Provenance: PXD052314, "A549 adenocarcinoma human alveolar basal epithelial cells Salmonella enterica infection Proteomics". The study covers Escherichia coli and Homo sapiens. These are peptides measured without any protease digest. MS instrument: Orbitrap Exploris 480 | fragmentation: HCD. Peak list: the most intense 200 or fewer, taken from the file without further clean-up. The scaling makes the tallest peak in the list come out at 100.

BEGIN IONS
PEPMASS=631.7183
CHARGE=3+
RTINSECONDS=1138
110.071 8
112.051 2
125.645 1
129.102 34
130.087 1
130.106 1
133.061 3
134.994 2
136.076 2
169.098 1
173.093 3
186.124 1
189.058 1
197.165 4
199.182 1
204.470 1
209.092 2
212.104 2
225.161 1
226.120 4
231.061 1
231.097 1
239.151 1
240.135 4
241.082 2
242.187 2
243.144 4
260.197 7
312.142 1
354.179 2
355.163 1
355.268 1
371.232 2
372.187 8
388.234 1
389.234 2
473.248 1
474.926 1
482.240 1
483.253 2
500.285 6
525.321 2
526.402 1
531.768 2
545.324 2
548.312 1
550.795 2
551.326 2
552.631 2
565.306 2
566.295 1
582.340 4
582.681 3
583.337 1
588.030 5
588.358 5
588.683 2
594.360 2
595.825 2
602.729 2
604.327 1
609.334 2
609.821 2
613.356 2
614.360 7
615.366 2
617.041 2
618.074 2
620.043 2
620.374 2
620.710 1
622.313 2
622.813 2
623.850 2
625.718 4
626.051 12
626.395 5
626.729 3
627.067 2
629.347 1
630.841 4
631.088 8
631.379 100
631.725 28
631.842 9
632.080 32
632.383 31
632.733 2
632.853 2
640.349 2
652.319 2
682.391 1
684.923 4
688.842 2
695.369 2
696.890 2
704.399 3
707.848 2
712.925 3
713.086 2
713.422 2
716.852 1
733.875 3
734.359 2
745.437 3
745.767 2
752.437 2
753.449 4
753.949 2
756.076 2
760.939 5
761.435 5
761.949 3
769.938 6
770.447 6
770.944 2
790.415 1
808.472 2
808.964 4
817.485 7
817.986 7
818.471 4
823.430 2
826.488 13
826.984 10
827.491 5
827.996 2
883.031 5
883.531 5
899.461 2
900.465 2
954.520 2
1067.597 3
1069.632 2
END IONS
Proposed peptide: KIINTKKLSARDHQKL
P(correct): 0.99
Elemental formula: C83H149N27O23; Share of listed intensity explained: 30%; Cleavages seen: 10 of 15; Order not fixed by the main ion series: T5-K7, S9-R11, K15-L16
Peak labels: 631.725 = precursor^3 | 826.488 = y14^2 | 626.051 = precursor-NH3^3 | 826.984 = y14^2 isotope | 110.071 = imm. H | 817.986 = b14^2 isotope | 817.485 = b14^2 | 260.197 = y2 | 769.938 = y13^2 | 770.447 = y13^2 isotope | 760.939 = y13-H2O^2 | 883.531 = y15^2 isotope | 761.435 = y13-H2O^2 isotope | 827.491 = y14^2 2nd isotope | 883.031 = y15^2 | 684.923 = b12^2 | 753.449 = b13^2 | 808.964 = b14-NH3^2 | 625.718 = precursor-H2O^3 | 1067.597 = y9 | 704.399 = y12-NH3^2 | 712.925 = y12^2 | 713.422 = y12^2 isotope | 954.520 = y8 | 242.187 = b2 | 753.949 = b13^2 isotope | 551.326 = y14^3 | 371.232 = y3-NH3 | 525.321 = y4 | 827.996 = y14^2 3rd isotope | 770.944 = y13^2 2nd isotope | 640.349 = y5 | 808.472 = b14-H2O^2 | 355.268 = b3 | 225.161 = b2-NH3